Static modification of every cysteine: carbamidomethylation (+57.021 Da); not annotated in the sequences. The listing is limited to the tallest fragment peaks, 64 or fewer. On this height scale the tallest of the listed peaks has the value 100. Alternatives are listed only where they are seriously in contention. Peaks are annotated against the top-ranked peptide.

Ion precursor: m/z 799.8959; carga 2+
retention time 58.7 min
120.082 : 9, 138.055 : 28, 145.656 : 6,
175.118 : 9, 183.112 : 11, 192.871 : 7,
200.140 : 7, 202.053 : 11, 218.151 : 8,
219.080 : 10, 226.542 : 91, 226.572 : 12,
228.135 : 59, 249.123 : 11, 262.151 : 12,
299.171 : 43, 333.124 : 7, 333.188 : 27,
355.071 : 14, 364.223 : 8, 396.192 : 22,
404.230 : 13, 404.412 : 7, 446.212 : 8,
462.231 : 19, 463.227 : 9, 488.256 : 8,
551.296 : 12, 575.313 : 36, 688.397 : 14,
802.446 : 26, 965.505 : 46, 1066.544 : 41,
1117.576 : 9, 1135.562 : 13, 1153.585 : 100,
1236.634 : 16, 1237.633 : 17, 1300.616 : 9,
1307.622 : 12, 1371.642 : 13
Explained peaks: y1 +R (175.118), y2 +S (262.151), y3 +A (333.188), y4 +E (462.231), y5 +L (575.313), y6 +I (688.397), y7 +N (802.446), y8 +Y (965.505), y9 +T (1066.544), y10 +S (1153.585), y11 +M(+15.99) (1300.616), y12 +A (1371.642), b2 +LN (228.135), b3 +A (299.171), b4 +M(+15.99) (446.212), y10-H2O (1135.562), a2 (200.140), AM(+15.99) internal (219.080), NAM(+15.99) internal (333.124)
Match: LNAM(+15.99)STYNILEASR
Confidence in the match: 99%
Elemental formula: C67H111N19O24S; Theoretical neutral mass: 1597.7770 Da; Precursor error: +0.2 ppm; Intensity explained: 59%; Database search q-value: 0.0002; Source protein: NAD-binding protein (FOMPIDRAFT_50484, S8F9A1); Residues: 119-132; Order taken from the database: L1-N2

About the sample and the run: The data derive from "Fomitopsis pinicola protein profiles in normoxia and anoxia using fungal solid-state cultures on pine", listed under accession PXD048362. This sample is of Fomitopsis pinicola origin. Proteins were proteolysed with trypsin. Note that the instrument was Orbitrap Exploris 480.